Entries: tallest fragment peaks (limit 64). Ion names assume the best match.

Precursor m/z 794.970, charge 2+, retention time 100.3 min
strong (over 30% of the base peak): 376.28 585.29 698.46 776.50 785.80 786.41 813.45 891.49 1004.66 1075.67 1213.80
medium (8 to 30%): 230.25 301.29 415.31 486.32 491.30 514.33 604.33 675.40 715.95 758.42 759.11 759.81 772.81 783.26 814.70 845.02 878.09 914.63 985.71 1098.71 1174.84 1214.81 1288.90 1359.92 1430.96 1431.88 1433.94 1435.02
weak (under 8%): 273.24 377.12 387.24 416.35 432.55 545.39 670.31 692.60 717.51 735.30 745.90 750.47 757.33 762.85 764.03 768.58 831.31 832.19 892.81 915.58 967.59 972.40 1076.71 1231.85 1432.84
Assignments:
| m/z | ion |
|---|---|
| 376.28 | y1 +K(tmt) |
| 491.30 | y2 +D |
| 604.33 | y3 +L |
| 675.40 | y4 +A |
| 776.50 | y5 +T |
| 891.49 | y6 +D |
| 1004.66 | y7 +L |
| 1075.67 | y8 +A |
| 1174.84 | y9 +V |
| 1288.90 | y10 +N |
| 301.29 | b1 +(tmt)-A |
| 415.31 | b2 +N |
| 514.33 | b3 +V |
| 585.29 | b4 +A |
| 698.46 | b5 +L |
| 813.45 | b6 +D |
| 914.63 | b7 +T |
| 985.71 | b8 +A |
| 1098.71 | b9 +L |
| 1213.80 | b10 +D |
| 758.42 | y5-H2O |
| 967.59 | b8-H2O |
| 273.24 | a1 |
| 387.24 | a2 |
| 486.32 | a3 |
| 786.41 | parent-H2O++ |
| 377.12 | y1 isotope |
| 416.35 | b2 isotope |
| 915.58 | b7 isotope |
| 1076.71 | y8 isotope |
| 1214.81 | b10 isotope |
Best candidate: (tmt)-ANVALDTALDK(tmt) (near certain)
Calculated mass: 1587.9238 Da
From protein: MIP plasma membrane transporter (PAPYR_6972, A0ABQ8UE09)
Residues: 14-24
Observed mass: 1587.925 Da
Order taken from the database: none

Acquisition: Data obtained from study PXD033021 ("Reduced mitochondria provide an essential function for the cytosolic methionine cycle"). The sample under study is from Paratrimastix pyriformis. Protein digestion was performed with trypsin. Acquisition: CID on Orbitrap Fusion. Fragments were measured at unit resolution, so match them within 0.5 m/z.